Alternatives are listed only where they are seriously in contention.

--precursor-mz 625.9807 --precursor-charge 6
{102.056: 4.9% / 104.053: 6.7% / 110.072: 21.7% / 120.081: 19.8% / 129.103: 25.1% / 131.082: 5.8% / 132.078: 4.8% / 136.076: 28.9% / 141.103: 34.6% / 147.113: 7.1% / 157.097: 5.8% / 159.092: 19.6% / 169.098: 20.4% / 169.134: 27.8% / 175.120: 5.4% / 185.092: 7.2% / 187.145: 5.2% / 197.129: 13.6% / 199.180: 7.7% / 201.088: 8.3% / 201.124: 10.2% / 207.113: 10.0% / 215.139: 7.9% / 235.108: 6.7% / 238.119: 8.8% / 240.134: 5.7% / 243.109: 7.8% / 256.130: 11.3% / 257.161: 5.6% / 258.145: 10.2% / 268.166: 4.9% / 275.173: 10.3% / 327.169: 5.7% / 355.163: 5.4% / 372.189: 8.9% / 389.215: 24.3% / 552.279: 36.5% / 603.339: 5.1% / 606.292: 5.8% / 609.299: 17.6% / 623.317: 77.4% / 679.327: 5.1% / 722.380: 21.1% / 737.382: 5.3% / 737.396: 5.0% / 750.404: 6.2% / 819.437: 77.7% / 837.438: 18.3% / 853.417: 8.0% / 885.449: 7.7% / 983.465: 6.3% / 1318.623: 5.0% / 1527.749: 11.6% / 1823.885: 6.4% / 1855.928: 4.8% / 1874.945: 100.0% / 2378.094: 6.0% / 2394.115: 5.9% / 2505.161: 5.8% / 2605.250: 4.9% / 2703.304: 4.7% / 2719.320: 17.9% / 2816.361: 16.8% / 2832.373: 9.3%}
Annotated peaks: 102.056: Imm-E; 110.072: Imm-H; 120.081: Imm-F; 129.103: y1-H2O; 136.076: Imm-Y; 141.103: a2; 147.113: y1; 157.097: internal-PS-CO; 159.092: Imm-W; 169.098: b2; 169.134: internal-PV-CO; 185.092: internal-PS; 197.129: internal-PV; 201.088: internal-AE; 201.124: internal-TV; 207.113: internal-AY-CO; 235.108: internal-AY; 238.119: b3-H2O; 243.109: internal-NQ; 256.130: b3; 257.161: y2-H2O; 258.145: y2-NH3; 268.166: internal-PVA; 275.173: y2; 327.169: b4; 372.189: y3-NH3; 389.215: y3; 552.279: y4; 606.292: y5-NH3; 623.317: y5; 722.380: y6; 819.437: y7; 2378.094: b20
Sequence: APSAWNLQHWHFTVFHSDESKAELLPVAYNQK, probability 0.90
Mods: none
Monoisotopic mass: 3749.8379 Da
Intensity explained: 64%
Bonds covered: 11 of 31
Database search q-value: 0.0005
From protein: Putative NAD(P)H nitroreductase YodC (yodC, P81102)
Precursor neutral mass: 3749.841 Da

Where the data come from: The material is from Bacillus subtilis subsp. subtilis str. 168. Digest: trypsin. Recorded on Q Exactive.